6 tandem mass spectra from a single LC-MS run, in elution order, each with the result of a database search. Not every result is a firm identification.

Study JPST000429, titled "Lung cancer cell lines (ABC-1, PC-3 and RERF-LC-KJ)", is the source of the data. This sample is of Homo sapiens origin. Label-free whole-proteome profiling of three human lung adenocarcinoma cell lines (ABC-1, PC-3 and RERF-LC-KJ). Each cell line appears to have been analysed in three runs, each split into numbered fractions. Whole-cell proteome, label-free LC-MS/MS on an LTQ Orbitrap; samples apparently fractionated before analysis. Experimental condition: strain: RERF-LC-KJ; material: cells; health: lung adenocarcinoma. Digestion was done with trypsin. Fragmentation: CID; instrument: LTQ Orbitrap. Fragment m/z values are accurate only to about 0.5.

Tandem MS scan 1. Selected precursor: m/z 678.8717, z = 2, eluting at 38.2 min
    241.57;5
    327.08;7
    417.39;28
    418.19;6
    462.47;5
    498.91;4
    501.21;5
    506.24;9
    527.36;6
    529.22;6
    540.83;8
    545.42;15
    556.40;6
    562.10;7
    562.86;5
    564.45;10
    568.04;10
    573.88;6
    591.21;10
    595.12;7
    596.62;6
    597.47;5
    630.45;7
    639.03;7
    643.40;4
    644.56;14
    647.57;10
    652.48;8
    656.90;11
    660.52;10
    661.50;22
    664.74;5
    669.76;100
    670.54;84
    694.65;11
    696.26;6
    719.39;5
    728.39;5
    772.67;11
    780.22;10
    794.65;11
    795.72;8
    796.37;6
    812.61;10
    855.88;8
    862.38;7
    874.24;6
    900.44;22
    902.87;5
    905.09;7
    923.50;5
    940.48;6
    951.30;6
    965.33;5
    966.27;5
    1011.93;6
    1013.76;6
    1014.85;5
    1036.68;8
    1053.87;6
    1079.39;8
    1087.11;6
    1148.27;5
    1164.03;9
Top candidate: QSQLQQVQLER
Chance of being right: 0.99
Modified residues: none; Elemental formula: C56H97N19O20; Cleavages seen: 5 of 10; Peptide ends: one end was not made by the enzyme
Fragment ions: 669.76 p-H2O++; 417.39 y3+; 545.42 y4+; 644.56 y5+; 794.65 b7-H2O+; 772.67 y6+; 812.61 b7+; 1036.68 b9-NH3+; 1013.76 y8+; 940.48 b8+; 527.36 y4-H2O+; 418.19 y3+ 13C; 1014.85 y8+ 13C; 923.50 b8-NH3+

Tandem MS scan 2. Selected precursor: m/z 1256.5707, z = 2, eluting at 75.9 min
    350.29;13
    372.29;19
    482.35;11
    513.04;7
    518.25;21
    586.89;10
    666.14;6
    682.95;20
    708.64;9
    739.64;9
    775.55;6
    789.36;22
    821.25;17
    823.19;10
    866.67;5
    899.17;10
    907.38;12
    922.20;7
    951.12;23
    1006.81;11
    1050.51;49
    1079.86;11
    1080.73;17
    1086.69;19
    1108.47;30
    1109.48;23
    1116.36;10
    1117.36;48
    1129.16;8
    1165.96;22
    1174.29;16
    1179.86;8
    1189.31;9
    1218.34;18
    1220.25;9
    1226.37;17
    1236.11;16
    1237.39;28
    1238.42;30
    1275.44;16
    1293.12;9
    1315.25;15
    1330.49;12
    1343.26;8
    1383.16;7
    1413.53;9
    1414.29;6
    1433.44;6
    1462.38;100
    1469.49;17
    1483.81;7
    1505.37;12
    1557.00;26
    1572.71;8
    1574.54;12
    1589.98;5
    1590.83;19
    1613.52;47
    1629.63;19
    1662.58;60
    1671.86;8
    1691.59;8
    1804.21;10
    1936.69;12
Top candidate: AYSQEEITQGFEETGDTLYAPY
Chance of being right: 0.80
Fragment ions: 1462.38 y13+; 1050.51 b9+; 1613.52 b14+; 1237.39 b11-NH3+; 1590.83 y14+; 821.25 b7+; 350.29 y3+; 899.17 y8+; 1691.59 y15+; 922.20 b8+; 513.04 y4+

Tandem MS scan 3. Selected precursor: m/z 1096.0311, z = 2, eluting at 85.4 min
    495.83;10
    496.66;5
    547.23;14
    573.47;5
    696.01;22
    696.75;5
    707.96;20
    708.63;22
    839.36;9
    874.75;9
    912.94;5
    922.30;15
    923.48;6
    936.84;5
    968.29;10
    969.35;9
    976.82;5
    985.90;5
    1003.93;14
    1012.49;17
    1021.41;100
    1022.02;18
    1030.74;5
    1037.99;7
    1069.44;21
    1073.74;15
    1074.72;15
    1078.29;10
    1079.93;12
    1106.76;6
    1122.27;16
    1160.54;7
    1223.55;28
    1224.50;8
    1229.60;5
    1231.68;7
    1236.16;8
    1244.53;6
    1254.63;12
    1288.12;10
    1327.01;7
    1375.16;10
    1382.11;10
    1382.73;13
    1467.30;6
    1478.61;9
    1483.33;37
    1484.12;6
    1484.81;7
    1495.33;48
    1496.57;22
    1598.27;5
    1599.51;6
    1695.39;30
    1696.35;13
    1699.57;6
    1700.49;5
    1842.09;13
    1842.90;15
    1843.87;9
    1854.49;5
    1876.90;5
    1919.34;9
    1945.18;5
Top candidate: AVTGYTDPYTGQQISLFQAM
Chance of being right: 0.99
Modified residues: none; Elemental formula: C98H147N23O32S; Cleavages seen: 6 of 19; Peptide ends: one end was not made by the enzyme
Fragment ions: 1495.33 b14+; 1483.33 y13+; 1695.39 b16+; 1223.55 y11+; 696.01 y6+; 1069.44 b10+; 707.96 b7+; 1122.27 y10+; 1696.35 b16+ 13C; 495.83 y4+; 968.29 b9+; 1236.16 b12-H2O+; 1224.50 y11+ 13C; 1699.57 y15+; 1700.49 y15+ 13C

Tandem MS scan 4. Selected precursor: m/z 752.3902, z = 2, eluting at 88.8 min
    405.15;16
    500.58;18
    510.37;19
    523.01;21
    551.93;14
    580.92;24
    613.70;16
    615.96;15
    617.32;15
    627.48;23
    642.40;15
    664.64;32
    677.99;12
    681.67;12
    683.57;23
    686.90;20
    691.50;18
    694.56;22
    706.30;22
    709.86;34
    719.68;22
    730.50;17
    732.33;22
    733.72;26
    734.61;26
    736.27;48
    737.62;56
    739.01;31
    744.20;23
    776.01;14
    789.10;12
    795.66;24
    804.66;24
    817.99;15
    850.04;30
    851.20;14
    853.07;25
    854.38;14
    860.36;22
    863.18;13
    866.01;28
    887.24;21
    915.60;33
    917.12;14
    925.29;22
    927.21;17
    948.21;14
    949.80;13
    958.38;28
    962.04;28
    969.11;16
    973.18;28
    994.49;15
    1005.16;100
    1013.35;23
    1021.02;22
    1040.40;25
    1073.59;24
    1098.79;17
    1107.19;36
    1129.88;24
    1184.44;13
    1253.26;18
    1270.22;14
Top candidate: MGMFTELAILYSK
Chance of being right: 0.35
Fragment ions: 694.56 y6+; 686.90 y12++; 510.37 y4+; 994.49 b9+

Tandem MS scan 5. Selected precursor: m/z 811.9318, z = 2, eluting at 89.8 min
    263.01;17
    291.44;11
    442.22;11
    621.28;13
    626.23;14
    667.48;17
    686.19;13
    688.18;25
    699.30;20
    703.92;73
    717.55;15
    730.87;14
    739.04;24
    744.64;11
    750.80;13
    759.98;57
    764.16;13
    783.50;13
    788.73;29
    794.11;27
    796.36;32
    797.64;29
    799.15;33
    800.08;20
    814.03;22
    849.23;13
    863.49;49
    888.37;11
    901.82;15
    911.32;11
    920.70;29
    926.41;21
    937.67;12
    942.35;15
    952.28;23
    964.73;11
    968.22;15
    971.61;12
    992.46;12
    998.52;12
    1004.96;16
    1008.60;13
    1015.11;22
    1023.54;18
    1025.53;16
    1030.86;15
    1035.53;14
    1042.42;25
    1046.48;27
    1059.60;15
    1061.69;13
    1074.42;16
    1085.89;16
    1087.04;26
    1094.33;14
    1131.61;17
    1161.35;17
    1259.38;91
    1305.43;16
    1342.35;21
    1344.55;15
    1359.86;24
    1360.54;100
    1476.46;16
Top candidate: FGLSSGLSNPVSLTPF
Chance of being right: 0.45
Fragment ions: 1360.54 b14+; 1259.38 b13+; 759.98 y7+; 863.49 b9+; 1042.42 b11-NH3+; 263.01 y2+; 1131.61 y11+; 1305.43 y13+; 1074.42 y10+; 942.35 b10-H2O+

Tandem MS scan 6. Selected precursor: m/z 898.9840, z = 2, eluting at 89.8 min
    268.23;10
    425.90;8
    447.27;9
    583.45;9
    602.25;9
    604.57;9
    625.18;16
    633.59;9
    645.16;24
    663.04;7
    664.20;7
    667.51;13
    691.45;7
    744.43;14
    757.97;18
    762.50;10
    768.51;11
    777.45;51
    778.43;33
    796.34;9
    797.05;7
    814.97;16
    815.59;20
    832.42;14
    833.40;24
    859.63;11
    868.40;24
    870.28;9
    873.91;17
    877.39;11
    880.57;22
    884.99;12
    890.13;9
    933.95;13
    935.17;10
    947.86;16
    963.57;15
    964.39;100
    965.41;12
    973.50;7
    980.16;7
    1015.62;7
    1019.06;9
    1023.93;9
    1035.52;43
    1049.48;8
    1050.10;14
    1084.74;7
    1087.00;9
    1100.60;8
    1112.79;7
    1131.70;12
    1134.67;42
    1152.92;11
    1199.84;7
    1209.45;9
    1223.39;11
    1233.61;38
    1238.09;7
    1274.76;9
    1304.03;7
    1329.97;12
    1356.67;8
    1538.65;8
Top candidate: FTIAMVVAPELFTTEK
Chance of being right: 0.90
Modified residues: none; Elemental formula: C84H133N17O24S; Cleavages seen: 5 of 15; Peptide ends: one end was not made by the enzyme
Fragment ions: 964.39 y8+; 1035.52 y9+; 1134.67 y10+; 1233.61 y11+; 833.40 b8+; 625.18 y5+; 744.43 b7-H2O+; 965.41 y8+ 13C; 762.50 b7+; 890.13 p-H2O++